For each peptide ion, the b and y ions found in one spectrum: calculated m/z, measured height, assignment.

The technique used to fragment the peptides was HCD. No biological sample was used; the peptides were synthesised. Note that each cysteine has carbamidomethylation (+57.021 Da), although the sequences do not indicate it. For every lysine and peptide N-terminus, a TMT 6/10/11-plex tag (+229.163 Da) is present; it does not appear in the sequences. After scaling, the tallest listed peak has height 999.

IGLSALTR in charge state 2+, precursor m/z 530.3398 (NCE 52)
175.119 999 "y1"
276.167 140 "y2"
343.254 220 "b1"
389.251 40 "y3"
400.276 340 "b2"
460.288 40 "y4"
513.360 290 "b3"
547.320 30 "y5"
600.392 450 "b4"
660.404 10 "y6"
671.429 140 "b5"
717.425 70 "y7"
784.513 10 "b6"

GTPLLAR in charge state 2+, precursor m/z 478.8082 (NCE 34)
175.119 979 "y1"
246.156 70 "y2"
287.192 110 "b1"
359.240 40 "y3"
388.239 490 "b2"
485.292 20 "b3"
569.377 250 "y5"
598.376 999 "b4"
670.425 50 "y6"
711.460 480 "b5"
782.497 210 "b6"

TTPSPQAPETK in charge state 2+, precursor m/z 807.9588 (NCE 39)
331.218 549 "b1"
376.276 270 "y1"
432.266 729 "b2"
477.323 330 "y2"
500.287 60 "y7 2+"
606.366 40 "y3"
616.350 320 "b4"
642.854 20 "y10 2+"
703.419 999 "y4"
774.456 310 "y5"
841.462 180 "b6"
902.514 30 "y6"
912.499 180 "b7"
999.567 270 "y7"
1086.599 60 "y8"
1138.594 30 "b9"
1183.652 160 "y9"
1284.700 30 "y10"

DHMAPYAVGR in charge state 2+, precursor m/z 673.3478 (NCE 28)
175.119 270 "y1"
345.197 999 "b1"
472.729 280 "b6 2+"
482.256 330 "b2"
501.253 130 "y9 2+"
508.247 390 "b7 2+"
613.297 310 "b3"
662.362 460 "y6"
684.334 649 "b4"
733.399 330 "y7"
864.440 340 "y8"
1001.499 739 "y9"
1015.487 100 "b7"
1171.577 140 "b9"

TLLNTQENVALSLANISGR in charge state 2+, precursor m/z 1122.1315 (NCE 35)
175.119 170 "y1"
232.140 70 "y2"
319.172 220 "y3"
331.218 889 "b1"
432.257 110 "y4"
444.302 999 "b2"
546.299 170 "y5"
557.386 809 "b3"
607.846 20 "y12 2+"
617.337 250 "y6"
671.429 619 "b4"
730.421 170 "y7"
772.477 260 "b5"
817.453 420 "y8"
900.535 290 "b6"
930.537 270 "y9"
1001.574 599 "y10"
1029.578 320 "b7"
1100.642 350 "y11"
1143.621 420 "b8"
1214.685 559 "y12"
1242.689 330 "b9"
1313.726 320 "b10"
1343.728 370 "y13"
1426.810 170 "b11"
1471.786 370 "y14"
1513.842 80 "b12"
1572.834 470 "y15"
1626.926 30 "b13"
1686.877 699 "y16"
1799.961 390 "y17"
1812.006 40 "b15"
1913.045 220 "y18"
1925.090 30 "b16"

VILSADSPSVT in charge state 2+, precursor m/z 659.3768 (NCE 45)
120.066 40 "y1"
219.134 60 "y2"
329.239 999 "b1"
442.323 979 "b2"
555.407 669 "b3"
642.439 470 "b4"
713.476 170 "b5"
828.503 629 "b6"
915.535 120 "b7"

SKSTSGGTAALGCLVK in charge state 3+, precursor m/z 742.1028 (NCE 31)
337.734 10 "b2 2+"
374.733 20 "y4 2+"
376.276 440 "y1"
381.250 20 "b3 2+"
431.774 40 "b4 2+"
459.786 10 "y6 2+"
475.344 310 "y2"
503.800 40 "b6 2+"
532.311 60 "b7 2+"
582.835 310 "b8 2+"
588.428 170 "y3"
609.858 30 "y10 2+"
618.353 579 "b9 2+"
653.872 999 "b10 2+"
710.414 430 "b11 2+"
738.925 190 "b12 2+"
748.459 140 "y4"
805.480 450 "y5"
818.940 110 "b13 2+"
875.482 60 "b14 2+"
918.564 110 "y6"
925.016 40 "b15 2+"
989.602 60 "y7"
1060.639 20 "y8"
1164.662 10 "b8"
1235.700 20 "b9"
1306.737 30 "b10"

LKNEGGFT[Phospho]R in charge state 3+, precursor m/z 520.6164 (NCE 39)
175.119 500 "y1"
343.254 250 "b1"
350.760 270 "b2 2+"
407.781 260 "b3 2+"
472.302 739 "b4 2+"
500.813 330 "b5 2+"
529.324 999 "b6 2+"
602.858 390 "b7 2+"

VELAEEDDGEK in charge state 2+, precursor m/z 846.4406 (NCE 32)
329.239 450 "b1"
376.276 420 "y1"
458.281 659 "b2"
505.318 50 "y2"
562.340 999 "y3"
571.365 370 "b3"
642.402 280 "b4"
677.367 380 "y4"
771.445 230 "b5"
792.394 160 "y5"
900.488 130 "b6"
921.436 150 "y6"
1015.515 240 "b7"
1050.479 150 "y7"
1121.516 210 "y8"
1130.542 370 "b8"
1187.563 30 "b9"
1234.600 140 "y9"
1316.605 90 "b10"
1363.643 180 "y10"

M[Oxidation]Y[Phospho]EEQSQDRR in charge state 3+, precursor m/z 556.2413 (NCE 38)
166.114 999 "y2 2+"
175.119 180 "y1"
223.627 40 "y3 2+"
287.656 30 "y4 2+"
331.172 120 "y5 2+"
331.220 110 "y2"
377.206 70 "b1"
395.202 220 "y6 2+"
446.247 20 "y3"
459.723 100 "y7 2+"
524.244 60 "y8 2+"
620.235 40 "b2"
645.759 70 "y9 2+"
661.338 30 "y5"
746.802 20 "b9 2+"
749.278 60 "b3"
878.320 30 "b4"

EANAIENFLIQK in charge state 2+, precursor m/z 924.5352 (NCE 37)
359.213 659 "b1"
376.276 719 "y1"
430.250 380 "b2"
504.334 939 "y2"
544.293 719 "b3"
615.330 999 "b4"
617.418 589 "y3"
728.414 609 "b5"
730.502 300 "y4"
857.457 500 "b6"
877.571 180 "y5"
971.500 529 "b7"
991.614 230 "y6"
1118.568 460 "b8"
1120.656 280 "y7"
1231.652 350 "b9"
1233.740 150 "y8"
1304.778 80 "y9"
1344.736 160 "b10"
1418.820 60 "y10"
1472.795 60 "b11"
1489.858 70 "y11"